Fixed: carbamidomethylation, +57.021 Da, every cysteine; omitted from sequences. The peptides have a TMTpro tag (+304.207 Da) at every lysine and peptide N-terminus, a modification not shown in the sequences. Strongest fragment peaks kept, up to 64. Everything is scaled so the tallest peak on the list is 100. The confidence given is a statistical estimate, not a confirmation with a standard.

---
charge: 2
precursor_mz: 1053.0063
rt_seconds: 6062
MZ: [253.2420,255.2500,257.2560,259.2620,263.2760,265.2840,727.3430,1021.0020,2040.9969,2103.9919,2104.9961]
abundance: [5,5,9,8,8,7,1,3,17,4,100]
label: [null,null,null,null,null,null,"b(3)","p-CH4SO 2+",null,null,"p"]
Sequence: DCFIVSEGANTM(ox)DIGR
Confidence: weak, 60%
Neutral mass: 2103.998 Da

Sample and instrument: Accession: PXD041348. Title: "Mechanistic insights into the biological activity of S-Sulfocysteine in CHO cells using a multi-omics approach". Source species: Cricetulus griseus. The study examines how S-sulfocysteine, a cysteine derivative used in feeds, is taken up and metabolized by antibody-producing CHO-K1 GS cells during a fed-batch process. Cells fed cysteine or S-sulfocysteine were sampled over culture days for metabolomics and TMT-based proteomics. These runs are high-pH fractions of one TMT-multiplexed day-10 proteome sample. The sample: run type: fraction series; strain: CHO-K1 GS; material: cells; extract: tryptic peptides, high pH reversed-phase fraction; fraction: fraction 2. Digestion enzyme: trypsin. The instrument was timsTOF Pro.